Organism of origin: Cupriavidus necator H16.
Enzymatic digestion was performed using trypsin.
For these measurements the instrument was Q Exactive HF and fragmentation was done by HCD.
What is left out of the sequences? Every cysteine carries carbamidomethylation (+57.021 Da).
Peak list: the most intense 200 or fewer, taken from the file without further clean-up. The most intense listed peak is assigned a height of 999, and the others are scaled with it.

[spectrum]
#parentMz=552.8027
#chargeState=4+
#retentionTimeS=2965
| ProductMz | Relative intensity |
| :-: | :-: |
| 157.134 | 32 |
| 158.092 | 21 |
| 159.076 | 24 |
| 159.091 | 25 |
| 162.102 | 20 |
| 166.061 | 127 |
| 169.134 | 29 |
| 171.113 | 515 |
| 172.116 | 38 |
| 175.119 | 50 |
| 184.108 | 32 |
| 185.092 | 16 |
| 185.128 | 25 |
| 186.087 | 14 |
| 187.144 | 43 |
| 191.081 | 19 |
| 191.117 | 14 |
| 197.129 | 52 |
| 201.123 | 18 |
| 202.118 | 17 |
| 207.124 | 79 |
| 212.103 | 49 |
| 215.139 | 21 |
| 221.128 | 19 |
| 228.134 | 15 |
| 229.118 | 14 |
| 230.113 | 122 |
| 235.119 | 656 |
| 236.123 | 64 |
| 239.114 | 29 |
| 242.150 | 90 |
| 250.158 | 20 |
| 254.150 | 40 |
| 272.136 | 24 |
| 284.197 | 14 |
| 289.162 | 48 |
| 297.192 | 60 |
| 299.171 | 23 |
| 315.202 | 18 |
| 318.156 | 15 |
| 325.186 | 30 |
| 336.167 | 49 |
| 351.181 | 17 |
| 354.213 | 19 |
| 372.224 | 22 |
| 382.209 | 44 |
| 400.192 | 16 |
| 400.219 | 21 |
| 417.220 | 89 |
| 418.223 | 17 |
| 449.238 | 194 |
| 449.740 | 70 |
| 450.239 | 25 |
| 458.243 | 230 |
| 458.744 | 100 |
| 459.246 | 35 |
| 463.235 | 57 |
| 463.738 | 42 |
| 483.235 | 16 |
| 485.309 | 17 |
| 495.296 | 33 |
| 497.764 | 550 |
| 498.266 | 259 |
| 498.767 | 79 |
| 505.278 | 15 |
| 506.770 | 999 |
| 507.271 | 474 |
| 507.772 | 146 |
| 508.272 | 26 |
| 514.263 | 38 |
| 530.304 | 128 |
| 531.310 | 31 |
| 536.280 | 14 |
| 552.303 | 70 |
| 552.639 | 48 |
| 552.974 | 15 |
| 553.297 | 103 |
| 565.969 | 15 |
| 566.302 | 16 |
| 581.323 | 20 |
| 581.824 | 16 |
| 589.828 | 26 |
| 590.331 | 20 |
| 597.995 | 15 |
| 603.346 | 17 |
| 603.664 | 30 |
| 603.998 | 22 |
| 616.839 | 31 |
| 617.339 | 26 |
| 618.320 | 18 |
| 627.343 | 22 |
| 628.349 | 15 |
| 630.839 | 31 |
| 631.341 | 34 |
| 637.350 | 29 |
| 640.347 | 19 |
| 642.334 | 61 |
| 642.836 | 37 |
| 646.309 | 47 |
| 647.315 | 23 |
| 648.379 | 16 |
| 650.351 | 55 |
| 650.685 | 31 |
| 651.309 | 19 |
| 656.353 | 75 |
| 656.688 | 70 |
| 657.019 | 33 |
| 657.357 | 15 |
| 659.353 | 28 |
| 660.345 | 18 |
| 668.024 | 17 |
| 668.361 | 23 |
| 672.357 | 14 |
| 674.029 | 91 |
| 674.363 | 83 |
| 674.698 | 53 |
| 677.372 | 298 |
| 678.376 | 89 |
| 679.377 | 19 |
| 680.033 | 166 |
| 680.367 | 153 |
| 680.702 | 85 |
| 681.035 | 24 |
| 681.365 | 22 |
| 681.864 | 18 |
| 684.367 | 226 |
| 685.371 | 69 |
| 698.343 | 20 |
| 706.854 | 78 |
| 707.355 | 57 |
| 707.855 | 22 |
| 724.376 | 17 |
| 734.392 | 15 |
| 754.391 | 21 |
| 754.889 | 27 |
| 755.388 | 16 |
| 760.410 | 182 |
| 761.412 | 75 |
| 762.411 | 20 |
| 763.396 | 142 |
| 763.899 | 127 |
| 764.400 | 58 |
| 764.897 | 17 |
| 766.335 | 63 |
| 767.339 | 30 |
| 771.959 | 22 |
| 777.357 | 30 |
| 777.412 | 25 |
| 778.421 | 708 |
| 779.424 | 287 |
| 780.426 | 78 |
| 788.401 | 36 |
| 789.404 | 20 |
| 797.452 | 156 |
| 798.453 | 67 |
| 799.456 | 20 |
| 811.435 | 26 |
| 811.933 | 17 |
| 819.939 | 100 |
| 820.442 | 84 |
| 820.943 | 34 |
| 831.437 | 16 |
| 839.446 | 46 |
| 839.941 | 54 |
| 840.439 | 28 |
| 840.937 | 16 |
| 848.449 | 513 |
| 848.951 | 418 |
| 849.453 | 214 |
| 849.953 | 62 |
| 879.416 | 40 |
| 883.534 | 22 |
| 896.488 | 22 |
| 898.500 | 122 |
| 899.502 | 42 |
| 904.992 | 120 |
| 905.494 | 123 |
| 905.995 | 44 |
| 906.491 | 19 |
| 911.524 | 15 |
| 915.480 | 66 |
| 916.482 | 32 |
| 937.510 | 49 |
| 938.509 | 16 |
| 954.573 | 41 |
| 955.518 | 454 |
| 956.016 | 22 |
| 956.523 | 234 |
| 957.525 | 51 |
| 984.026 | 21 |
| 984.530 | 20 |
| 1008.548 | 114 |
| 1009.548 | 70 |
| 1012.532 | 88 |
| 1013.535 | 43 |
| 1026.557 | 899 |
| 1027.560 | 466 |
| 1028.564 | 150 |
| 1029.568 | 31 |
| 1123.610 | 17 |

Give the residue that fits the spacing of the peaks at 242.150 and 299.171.
The interval measures 57.021 and matches glycine (G), residue mass 57.021.

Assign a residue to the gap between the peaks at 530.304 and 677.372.
Gap: 147.068 | Match: phenylalanine (F) | Residue mass: 147.068

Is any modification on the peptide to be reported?
No.

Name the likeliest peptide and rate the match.
- GLAGTLGLLERDPHTFLQGGR (almost certain)

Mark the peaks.
506.770 y9(2+), 778.421 y7, 235.119 PH internal, 497.764 y9-H2O(2+), 171.113 b2, 848.449 y15(2+), 507.271 y9(2+) iso1, 955.518 y17(2+), 848.951 y15(2+) iso1, 677.372 y6, 779.424 y7 iso1, 498.266 y9-H2O(2+) iso1, 458.243 y8(2+), 849.453 y15(2+) iso2, 449.238 y8-H2O(2+), 760.410 y7-H2O, 680.033 y19(3+), 680.367 y19(3+) iso1, 507.772 y9(2+) iso2, 763.396 y13(2+), 530.304 y5, 763.899 y13(2+) iso1, 905.494 y16(2+) iso1, 230.113 AGT internal, 904.992 y16(2+), 819.939 y14(2+), 458.744 y8(2+) iso1, 242.150 b3, 417.220 y4, 678.376 y6 iso1, 1012.532 y9, 680.702 y19(3+) iso2, 820.442 y14(2+) iso1, 498.767 y9-H2O(2+) iso2, 207.124 PH-CO internal, 706.854 y12(2+), 780.426 y7 iso2, 656.353 y18(3+), 761.412 y7-H2O iso1, 449.740 y8-H2O(2+) iso1, 656.688 y18(3+) iso1, 915.480 y8, 236.123 PH internal iso1, 849.953 y15(2+) iso3, 642.334 y11(2+), 764.400 y13(2+) iso2, 707.355 y12(2+) iso1, 839.941 y15-H2O(2+) iso1, 197.129 TL-H2O internal, 175.119 y1, 212.103 AGT-H2O internal, 336.167 PHT internal, 289.162 y3, 839.446 y15-H2O(2+), 382.209 b5-H2O, 905.995 y16(2+) iso2, 187.144 TL-CO internal, 1013.535 y9 iso1, 514.263 LERD internal, 172.116 b2 iso1, 642.836 y11(2+) iso1, 459.246 y8(2+) iso2, 820.943 y14(2+) iso2, 495.296 b6-H2O, 657.019 y18(3+) iso2, 916.482 y8 iso1, 157.134 LA-CO internal, 531.310 y5 iso1, 603.664 y16(3+), 637.350 y17(3+), 239.114 HT internal, 840.439 y15-H2O(2+) iso2, 754.889 y13-NH3(2+), 508.272 y9(2+) iso3, 589.828 b12-H2O(2+), 185.128 LA internal, 450.239 y8-H2O(2+) iso2, 681.035 y19(3+) iso3, 159.076 GT internal, 272.136 y3-NH3, 299.171 b4, 372.224 a5, 956.016 y17(2+) iso1, 896.488 b17(2+), 603.998 y16(3+) iso1, 707.855 y12(2+) iso2, 215.139 TL internal, 984.026 y18(2+), 158.092 y1-NH3, 400.219 b5, 754.391 y13-H2O(2+), 984.530 y18(2+) iso1, 762.411 y7-H2O iso2, 698.343 y12-NH3(2+), 590.331 b12-H2O(2+) iso1, 906.491 y16(2+) iso3, 679.377 y6 iso2, 660.345 y6-NH3, 418.223 y4 iso1, 764.897 y13(2+) iso3, 724.376 PHTFLQ internal, 400.192 y4-NH3, 566.302 y15(3+) iso1, 831.437 b16-NH3(2+), 483.235 PHTF internal, 755.388 y13-NH3(2+) iso1, 840.937 y15-H2O(2+) iso3, 657.357 y18(3+) iso3, 597.995 b17(3+), 565.969 y15(3+), 318.156 PHT-H2O internal, 186.087 QG internal, 284.197 LGL internal
Probable second peptide in the scan: MRGPGFMLDDRFDV (3+, m/z 552.59): 536.280 y4, 646.309 b6, 651.309 y5, 766.335 y6, 777.357 b7, 879.416 y7